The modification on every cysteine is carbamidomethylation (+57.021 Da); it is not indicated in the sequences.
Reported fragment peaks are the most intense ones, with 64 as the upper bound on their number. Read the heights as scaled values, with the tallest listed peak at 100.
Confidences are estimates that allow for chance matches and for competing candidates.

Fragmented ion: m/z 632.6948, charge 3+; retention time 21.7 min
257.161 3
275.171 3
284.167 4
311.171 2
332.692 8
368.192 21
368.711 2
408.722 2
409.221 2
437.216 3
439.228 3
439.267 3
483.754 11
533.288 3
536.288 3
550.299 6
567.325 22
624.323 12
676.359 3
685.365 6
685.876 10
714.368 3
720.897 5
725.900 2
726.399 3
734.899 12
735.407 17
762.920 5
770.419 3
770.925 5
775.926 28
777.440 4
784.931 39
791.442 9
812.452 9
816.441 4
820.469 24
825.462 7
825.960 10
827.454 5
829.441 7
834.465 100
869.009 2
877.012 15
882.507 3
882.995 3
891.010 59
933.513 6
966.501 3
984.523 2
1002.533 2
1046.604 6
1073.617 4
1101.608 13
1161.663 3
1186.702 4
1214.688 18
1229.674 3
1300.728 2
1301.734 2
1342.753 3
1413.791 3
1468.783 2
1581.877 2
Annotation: y11 = 1161.663; b5 = 439.267; b6 +Q = 567.325; b6^2 = 284.167; b7^2 +P = 332.692; b14^2 = 685.876; b16^2 +PT = 784.931; b17^2 +V = 834.465; b18^2 +L = 891.010; y10-H2O = 1046.604; y12-H2O = 1214.688; y14-NH3^2 = 720.897; y16-H2O = 1581.877; y16-H2O^2 = 791.442; b6-NH3 = 550.299; b15-NH3^2 = 725.900; b16-H2O^2 = 775.926; b17-H2O^2 = 825.462; b17-NH3^2 = 825.960; internal-APAA = 311.171; internal-PAAQ = 368.192; b15-NH3^2 iso1 = 726.399
Proposed sequence: KAPAAQPAPGVRPEPTVLP [0.90]
Modified residues: none; Theoretical neutral mass: 1895.0629 Da; Protein: Acetyltransferase component of pyruvate dehydrogenase complex (pdhC, Q1D8Y6); Location: 291-309; Peptide ends: one end was not made by the enzyme

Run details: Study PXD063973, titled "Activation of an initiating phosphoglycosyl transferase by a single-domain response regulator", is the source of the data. Species of origin: Myxococcus xanthus DK 1622. Recorded for this sample: strain: DK1622 background; material: cells. The peptides come from proteins digested with trypsin. Measured on Orbitrap Exploris 480 (HCD).